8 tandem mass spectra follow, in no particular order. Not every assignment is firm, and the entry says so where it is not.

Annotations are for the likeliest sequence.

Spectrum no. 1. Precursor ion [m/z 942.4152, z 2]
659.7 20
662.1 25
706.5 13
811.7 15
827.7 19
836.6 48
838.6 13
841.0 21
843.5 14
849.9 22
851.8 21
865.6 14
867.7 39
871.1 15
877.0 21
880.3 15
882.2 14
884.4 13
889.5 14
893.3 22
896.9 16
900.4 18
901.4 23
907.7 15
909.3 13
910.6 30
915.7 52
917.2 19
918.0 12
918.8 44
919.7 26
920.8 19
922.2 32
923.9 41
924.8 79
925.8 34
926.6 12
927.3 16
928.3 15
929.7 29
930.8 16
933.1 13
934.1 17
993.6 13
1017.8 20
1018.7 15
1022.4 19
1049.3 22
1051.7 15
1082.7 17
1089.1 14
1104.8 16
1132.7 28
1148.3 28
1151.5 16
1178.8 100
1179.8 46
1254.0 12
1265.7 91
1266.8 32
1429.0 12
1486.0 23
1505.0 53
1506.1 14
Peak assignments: y7 (851.8) | y10 +PDD (1178.8) | y11 +S (1265.7) | y12 +Y (1429.0) | y13 +G (1486.0) | y15++ +GE (836.6) | y16++ +L (893.3) | b7 (706.5) | b9 +PD (918.8) | b9 13C (919.7) | y10 13C (1179.8) | y11 13C (1266.8)
Sequence: VLGEGYSPDDEEDM(ox)AIK
P(correct): 0.65

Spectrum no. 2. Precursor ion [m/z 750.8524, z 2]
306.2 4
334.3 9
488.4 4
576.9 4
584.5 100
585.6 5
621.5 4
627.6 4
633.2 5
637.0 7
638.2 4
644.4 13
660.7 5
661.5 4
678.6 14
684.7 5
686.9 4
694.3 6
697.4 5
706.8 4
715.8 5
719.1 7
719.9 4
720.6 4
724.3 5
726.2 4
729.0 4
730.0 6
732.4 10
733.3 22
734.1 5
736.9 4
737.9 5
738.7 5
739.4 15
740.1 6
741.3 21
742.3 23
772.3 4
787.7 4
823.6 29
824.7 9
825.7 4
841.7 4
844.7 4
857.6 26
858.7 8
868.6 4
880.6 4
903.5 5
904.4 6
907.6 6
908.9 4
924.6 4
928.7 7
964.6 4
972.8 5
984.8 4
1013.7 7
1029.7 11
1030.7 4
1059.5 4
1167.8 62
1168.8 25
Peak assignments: y4 (621.5) | y5 +G (678.6) | y6 +Y (841.7) | y7 +S (928.7) | y8 +T (1029.7) | b7 (823.6) | b8 +G (880.6) | precursor-H2O++ (742.3) | b7 13C (824.7) | y8 13C (1030.7)
Sequence: DLGWTSYGPYWR
P(correct): 0.30

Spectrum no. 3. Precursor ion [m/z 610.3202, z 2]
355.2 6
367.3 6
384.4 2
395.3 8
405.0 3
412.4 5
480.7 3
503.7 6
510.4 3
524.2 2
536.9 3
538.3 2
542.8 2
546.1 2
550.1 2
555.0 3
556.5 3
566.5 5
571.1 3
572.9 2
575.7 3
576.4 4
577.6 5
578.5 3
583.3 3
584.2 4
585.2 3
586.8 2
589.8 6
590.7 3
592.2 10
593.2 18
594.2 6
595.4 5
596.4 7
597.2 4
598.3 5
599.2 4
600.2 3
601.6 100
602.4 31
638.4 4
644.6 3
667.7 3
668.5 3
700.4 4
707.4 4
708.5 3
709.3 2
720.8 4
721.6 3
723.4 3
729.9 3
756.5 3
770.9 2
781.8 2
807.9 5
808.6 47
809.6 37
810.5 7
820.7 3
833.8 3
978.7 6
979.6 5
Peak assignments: none
Sequence: unknown

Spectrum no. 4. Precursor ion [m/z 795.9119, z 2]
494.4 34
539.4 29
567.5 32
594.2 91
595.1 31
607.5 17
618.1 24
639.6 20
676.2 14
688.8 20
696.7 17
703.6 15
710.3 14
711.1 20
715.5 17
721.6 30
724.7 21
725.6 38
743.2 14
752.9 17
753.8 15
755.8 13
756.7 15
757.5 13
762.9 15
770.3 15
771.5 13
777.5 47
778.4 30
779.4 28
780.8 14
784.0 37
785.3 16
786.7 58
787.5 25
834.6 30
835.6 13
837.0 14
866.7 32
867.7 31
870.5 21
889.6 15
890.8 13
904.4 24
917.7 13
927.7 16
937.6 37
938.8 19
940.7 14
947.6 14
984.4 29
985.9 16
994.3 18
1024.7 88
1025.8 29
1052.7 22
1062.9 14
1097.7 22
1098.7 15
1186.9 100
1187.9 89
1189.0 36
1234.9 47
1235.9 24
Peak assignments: y4 (494.4) | y5 +L (607.5) | y6 +N (721.6) | y7 +L (834.6) | y8 +L (947.6) | y9 +D (1062.9) | y12++ +NED (711.1) | b8 (870.5) | b9 +N (984.4) | b10 +L (1097.7) | y6-H2O (703.6) | precursor-H2O++ (786.7) | y7 13C (835.6) | b10 13C (1098.7)
Sequence: AVNEDDLLNLGYVR
P(correct): 0.60

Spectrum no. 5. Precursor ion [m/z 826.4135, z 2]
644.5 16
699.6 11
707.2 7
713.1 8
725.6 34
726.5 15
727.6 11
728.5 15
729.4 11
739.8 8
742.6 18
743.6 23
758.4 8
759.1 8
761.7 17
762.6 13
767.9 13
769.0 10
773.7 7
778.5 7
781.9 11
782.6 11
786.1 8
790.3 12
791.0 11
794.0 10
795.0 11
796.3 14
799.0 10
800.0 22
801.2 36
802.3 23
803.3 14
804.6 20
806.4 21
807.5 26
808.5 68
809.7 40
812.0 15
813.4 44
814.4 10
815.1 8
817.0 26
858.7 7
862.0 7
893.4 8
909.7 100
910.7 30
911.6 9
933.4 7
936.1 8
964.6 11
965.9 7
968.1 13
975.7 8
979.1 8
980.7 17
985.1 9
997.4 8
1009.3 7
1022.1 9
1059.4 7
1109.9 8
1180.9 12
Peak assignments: y6 (644.5) | y9 +PPA (909.7) | y10 +A (980.7) | y12 +AE (1180.9) | b8 (743.6) | b8-H2O (725.6) | b8-H2O 13C (726.5) | y9 13C (910.7)
Sequence: AEATVAEAPPAEPAAEK
P(correct): 0.50

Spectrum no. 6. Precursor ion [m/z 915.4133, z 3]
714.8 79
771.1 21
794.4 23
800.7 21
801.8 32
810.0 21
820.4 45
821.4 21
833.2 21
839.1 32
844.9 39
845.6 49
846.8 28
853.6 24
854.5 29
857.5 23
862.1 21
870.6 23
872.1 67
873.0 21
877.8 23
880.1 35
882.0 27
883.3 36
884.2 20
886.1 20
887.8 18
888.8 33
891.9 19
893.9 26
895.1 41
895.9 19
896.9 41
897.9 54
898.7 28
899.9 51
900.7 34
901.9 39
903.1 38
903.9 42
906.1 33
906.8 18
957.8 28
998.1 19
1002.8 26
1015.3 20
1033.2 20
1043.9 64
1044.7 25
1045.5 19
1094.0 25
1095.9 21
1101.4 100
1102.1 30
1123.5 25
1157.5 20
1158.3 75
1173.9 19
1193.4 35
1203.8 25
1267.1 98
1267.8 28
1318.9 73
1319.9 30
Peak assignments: y14++ (872.1) | y17++ +DGN (1015.3) | y18++ +G (1043.9) | y19++ +D (1101.4) | y20++ +L (1157.5) | y21++ +A (1193.4) | y22+++ +F (844.9)
Sequence: LVFALDGDGNPHETSFYEQM(ox)ESNK
P(correct): 0.35

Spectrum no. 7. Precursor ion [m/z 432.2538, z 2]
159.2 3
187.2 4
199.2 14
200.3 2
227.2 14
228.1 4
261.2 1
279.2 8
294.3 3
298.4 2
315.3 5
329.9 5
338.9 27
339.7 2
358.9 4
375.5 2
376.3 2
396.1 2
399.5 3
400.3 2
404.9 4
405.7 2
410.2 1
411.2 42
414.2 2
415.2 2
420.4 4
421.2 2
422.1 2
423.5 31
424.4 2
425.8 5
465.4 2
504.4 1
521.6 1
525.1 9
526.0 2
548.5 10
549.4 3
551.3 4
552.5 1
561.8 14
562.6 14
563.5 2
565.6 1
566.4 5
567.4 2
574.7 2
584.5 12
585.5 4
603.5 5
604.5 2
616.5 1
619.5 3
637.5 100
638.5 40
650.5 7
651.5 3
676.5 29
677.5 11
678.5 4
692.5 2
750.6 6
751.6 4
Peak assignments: y2 +FK (294.3) | y5 +TNG (566.4) | y6 +A (637.5) | y7 +L (750.6) | b2 +LL (227.2) | b4 +AT (399.5) | y5-H2O (548.5) | y6-H2O (619.5) | a2 (199.2) | precursor-H2O++ (423.5) | y5 13C (567.4) | y6 13C (638.5)
Sequence: LLATNGFK
P(correct): 0.70

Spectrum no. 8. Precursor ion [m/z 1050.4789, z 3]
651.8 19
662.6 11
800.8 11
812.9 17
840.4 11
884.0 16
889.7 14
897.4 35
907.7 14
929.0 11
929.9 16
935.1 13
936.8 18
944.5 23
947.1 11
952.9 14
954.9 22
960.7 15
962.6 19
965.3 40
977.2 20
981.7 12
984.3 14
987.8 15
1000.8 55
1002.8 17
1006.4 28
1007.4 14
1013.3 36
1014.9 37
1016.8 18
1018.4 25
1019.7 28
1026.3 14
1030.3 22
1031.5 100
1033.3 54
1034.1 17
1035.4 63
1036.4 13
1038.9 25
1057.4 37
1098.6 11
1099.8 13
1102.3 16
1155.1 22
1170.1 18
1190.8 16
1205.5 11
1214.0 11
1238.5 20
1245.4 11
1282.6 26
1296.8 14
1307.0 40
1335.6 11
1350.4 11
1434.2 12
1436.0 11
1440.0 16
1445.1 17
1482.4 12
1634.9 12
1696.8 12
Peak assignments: y11 (1282.6) | y18++ (965.3) | b20++ (1006.4) | y12-H2O (1335.6)
Sequence: M(ox)VALFDNEEVGSDSTQGAGSPIM(ox)FEAMKR
P(correct): 0.15
Runners-up: MVALFDNEEVGSDSTQGAGSPIM(ox)FEAM(ox)KR (confidence 0.15); M(ox)VALFDNEEVGSDSTQGAGSPIMFEAM(ox)KR (confidence 0.15)
The fragments leave the site open.

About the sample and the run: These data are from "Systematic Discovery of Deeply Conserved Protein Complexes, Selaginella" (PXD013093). The sample originates from Selaginella moellendorffii. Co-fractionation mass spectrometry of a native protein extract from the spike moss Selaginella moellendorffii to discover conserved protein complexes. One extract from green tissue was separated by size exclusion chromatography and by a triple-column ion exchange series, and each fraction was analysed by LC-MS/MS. Digestion of the proteins employed trypsin. The experiment used Orbitrap Fusion Lumos as its mass spectrometer. MS2 resolution: low (0.5 m/z tolerance).